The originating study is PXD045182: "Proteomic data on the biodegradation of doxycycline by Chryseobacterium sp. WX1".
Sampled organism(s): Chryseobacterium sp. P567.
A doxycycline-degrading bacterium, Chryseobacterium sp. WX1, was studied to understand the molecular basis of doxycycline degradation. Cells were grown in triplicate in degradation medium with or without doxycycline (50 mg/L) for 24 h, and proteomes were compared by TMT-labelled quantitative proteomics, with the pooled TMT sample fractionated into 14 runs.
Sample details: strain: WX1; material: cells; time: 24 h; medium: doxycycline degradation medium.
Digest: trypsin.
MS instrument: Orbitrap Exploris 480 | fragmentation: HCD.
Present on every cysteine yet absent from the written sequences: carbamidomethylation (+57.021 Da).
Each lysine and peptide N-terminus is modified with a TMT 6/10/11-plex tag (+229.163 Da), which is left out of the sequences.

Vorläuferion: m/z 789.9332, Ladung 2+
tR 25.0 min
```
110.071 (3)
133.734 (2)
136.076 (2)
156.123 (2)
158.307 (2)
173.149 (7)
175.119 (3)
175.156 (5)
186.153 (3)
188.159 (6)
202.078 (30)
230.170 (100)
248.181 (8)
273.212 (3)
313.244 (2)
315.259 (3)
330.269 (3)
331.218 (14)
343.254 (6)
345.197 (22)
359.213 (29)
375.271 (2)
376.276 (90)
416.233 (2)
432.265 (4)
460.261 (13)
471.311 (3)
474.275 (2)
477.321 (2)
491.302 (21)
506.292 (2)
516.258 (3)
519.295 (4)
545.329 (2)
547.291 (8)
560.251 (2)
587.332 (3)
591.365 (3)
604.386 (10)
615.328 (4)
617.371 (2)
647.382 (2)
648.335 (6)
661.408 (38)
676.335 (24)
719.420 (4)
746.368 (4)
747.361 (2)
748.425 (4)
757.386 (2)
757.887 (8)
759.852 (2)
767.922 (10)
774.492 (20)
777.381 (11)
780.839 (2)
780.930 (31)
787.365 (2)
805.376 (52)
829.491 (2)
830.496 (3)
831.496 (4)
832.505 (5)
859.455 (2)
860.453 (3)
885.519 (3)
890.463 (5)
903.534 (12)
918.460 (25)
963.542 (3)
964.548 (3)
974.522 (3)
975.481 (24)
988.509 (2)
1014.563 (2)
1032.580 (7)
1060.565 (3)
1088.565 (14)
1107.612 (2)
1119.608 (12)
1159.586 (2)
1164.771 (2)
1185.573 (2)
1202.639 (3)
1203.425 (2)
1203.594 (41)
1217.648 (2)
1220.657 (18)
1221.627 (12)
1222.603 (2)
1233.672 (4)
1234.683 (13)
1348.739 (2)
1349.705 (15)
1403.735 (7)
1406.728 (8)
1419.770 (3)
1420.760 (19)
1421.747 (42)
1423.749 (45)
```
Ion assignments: y1+ at 376.276 | y2+ at 491.302 | y3+ at 604.386 | y4+ at 661.408 | y5+ at 774.492 | y6+ at 903.534 | y7+ at 1032.580 | y8+ at 1119.608 | y9+ at 1220.657 | b1+ at 359.213 | b2+ at 460.261 | b3+ at 547.291 | b4+ at 676.335 | b5+ at 805.376 | b6+ at 918.460 | b7+ at 975.481 | b8+ at 1088.565 | b9+ at 1203.594 | y2-NH3+ at 474.275 | y6-H2O+ at 885.519 | y7-H2O+ at 1014.563 | y9-H2O+ at 1202.639 | b5-H2O+ at 787.365 | b9-H2O+ at 1185.573 | a1+ at 331.218 | a2+ at 432.265 | a3+ at 519.295 | a4+ at 648.335 | a5+ at 777.381 | a6+ at 890.463 | a8+ at 1060.565 | parent-H2O++ at 780.930 | whole tag at 230.170
ID: ETSEEIGIDK [99%]
Modifications: only the fixed ones
Formula: C62[13C]8H117N13[15N]2O25
Calculated mass: 1577.8554 Da
Mass error: -2.3 ppm
Explained intensity: 63%
Bonds covered: 9 of 9
Precursor neutral mass: 1577.852 Da